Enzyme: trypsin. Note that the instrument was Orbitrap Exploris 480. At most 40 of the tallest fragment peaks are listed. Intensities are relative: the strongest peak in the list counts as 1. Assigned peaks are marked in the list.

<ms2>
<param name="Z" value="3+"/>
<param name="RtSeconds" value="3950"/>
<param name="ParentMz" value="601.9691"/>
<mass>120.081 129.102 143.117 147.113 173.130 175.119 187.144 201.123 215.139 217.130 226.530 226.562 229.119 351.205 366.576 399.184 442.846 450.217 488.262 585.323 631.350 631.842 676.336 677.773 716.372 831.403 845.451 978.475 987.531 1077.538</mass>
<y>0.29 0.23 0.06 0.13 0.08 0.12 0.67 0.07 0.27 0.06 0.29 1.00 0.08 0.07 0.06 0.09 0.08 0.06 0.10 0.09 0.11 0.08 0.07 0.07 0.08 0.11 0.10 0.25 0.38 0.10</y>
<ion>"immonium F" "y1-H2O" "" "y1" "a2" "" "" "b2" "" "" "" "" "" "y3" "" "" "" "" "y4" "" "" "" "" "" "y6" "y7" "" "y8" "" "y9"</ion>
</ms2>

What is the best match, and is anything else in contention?
#1 ISQPDSVVFDEVHFGK (confidence 0.99)

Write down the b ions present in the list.
b2.

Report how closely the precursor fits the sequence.
Calc. m/z 601.9686, error +0.9 ppm.